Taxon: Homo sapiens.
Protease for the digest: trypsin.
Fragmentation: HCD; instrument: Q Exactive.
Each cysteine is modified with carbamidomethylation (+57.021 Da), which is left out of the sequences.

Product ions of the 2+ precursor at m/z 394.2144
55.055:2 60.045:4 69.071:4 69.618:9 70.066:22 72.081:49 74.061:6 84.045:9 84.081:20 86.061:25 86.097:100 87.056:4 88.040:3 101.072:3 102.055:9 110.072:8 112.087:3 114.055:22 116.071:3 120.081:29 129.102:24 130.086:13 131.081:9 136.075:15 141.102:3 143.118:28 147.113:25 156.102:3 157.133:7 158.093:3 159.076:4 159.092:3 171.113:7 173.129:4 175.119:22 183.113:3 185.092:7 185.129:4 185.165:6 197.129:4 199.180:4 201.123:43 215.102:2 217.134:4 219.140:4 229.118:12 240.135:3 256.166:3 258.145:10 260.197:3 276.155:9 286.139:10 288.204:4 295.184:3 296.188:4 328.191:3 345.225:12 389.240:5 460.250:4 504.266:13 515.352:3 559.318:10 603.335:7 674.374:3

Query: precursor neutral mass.
It comes to 786.414 Da, via (m/z − 1.00728) × 2.

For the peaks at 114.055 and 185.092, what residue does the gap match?
Here the gap is 71.037, a match for alanine (A) with its residue mass of 71.037.

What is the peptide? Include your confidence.
(+42.01)-AAVDLEK
Assignment confidence: confident, 99%
Other candidates: none found

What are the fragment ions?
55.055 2 none
60.045 4 none
69.071 4 none
69.618 9 none
70.066 22 none
72.081 49 imm. V
74.061 6 none
84.045 9 imm. E-H2O
84.081 20 imm. K-NH3
86.061 25 a1+
86.097 100 imm. L/I
87.056 4 none
88.040 3 imm. D
101.072 3 none
102.055 9 imm. E
110.072 8 none
112.087 3 none
114.055 22 b1+
116.071 3 none
120.081 29 none
129.102 24 y1-H2O+
130.086 13 y1-NH3+
131.081 9 none
136.075 15 none
141.102 3 none
143.118 28 internal AV-CO
147.113 25 y1+
156.102 3 none
157.133 7 none
158.093 3 none
159.076 4 none
159.092 3 none
171.113 7 internal AV
173.129 4 none
175.119 22 none
183.113 3 none
185.092 7 b2+
185.129 4 none
185.165 6 none
197.129 4 none
199.180 4 none
201.123 43 internal DL-CO
215.102 2 internal VD
217.134 4 none
219.140 4 none
229.118 12 internal DL
240.135 3 none
256.166 3 a3+
258.145 10 y2-H2O+
260.197 3 none
276.155 9 y2+
286.139 10 internal AVD
288.204 4 none
295.184 3 none
296.188 4 none
328.191 3 none
345.225 12 none
389.240 5 y3+
460.250 4 none
504.266 13 y4+
515.352 3 none
559.318 10 none
603.335 7 y5+
674.374 3 y6+

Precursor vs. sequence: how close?
The theoretical value, m/z 394.2134, yields a relative error of +2.4 ppm.